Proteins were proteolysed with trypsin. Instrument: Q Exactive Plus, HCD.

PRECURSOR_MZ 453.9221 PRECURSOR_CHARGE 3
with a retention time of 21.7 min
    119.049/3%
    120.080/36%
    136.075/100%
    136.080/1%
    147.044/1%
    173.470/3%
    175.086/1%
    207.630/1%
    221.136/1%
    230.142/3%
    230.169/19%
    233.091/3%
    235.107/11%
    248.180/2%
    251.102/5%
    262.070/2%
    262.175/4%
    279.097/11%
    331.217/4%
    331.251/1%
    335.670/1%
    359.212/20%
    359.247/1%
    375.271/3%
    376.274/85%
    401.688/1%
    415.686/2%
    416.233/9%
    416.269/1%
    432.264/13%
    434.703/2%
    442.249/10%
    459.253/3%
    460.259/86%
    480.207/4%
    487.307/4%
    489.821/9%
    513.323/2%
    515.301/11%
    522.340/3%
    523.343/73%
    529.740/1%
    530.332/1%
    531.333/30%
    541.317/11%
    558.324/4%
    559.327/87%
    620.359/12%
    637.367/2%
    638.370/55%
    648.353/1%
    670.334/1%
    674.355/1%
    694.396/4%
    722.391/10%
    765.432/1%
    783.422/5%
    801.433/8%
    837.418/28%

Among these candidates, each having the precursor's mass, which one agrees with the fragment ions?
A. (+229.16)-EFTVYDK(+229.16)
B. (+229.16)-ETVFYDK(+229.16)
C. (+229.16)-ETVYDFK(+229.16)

The answer is C. How many b and y ions match? 2 for A, 5 for B and 10 for C.

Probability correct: 0.99
Peak annotations: 376.274 = y1, 523.343 = y2, 262.175 = y2^2+, 638.370 = y3, 801.433 = y4, 359.212 = b1, 460.259 = b2, 559.327 = b3, 722.391 = b4, 837.418 = b5, 359.247 = y1-17, 620.359 = y3-18, 783.422 = y4-18, 442.249 = b2-18, 541.317 = b3-18, 331.217 = a1, 432.264 = a2, 531.333 = a3, 694.396 = a4, 251.102 = int(YD-28), 279.097 = int(YD), 120.080 = immonium F, 136.075 = immonium Y, 230.169 = whole tag